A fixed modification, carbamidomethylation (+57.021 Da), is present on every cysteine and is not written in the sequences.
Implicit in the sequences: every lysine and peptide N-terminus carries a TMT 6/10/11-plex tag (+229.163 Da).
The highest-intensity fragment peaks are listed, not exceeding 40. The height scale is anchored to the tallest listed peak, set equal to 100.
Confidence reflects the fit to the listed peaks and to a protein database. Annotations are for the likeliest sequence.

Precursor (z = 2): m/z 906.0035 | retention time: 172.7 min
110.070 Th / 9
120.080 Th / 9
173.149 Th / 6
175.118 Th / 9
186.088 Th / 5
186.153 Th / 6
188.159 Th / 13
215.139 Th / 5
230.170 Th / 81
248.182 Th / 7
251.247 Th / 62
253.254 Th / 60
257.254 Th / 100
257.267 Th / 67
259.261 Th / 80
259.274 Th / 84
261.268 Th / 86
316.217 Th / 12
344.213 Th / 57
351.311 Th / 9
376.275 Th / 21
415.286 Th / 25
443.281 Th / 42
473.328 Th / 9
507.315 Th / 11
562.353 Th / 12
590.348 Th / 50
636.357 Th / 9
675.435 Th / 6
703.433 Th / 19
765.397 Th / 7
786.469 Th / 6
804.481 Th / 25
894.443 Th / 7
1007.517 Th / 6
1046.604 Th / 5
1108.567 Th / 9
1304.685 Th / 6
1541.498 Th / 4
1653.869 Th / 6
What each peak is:
230.170  cleaved tag
344.213  b1
590.348  b3
443.281  b2
415.286  a2
804.481  b5
376.275  y1
703.433  b4
562.353  a3
316.217  a1
507.315  y2
120.080  Imm-F
1108.567  y7
636.357  y3
765.397  y4
894.443  y5
675.435  a4
1007.517  y6
786.469  b5-H2O
1304.685  b9
1046.604  b7
Assignment: NVFLTLEEEMK
Estimated probability: 0.99
Theoretical neutral mass: 1809.9952 Da
Share of listed intensity explained: 40%
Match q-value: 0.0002
Observed mass: 1809.992 Da
Stretches of unproven order: none

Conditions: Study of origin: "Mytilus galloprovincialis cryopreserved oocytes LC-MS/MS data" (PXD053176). Sample organism: Mytilus galloprovincialis. Recorded for this sample: material: oocytes; multiplexed conditions: seawater control, DMSO 1.5 M, ethylene glycol 1.5 M, each cryoprotectant with flash freezing or monitored slow freezing; fraction: 5. Protein cleavage by trypsin. What were the spectra measured on? LTQ Orbitrap Elite.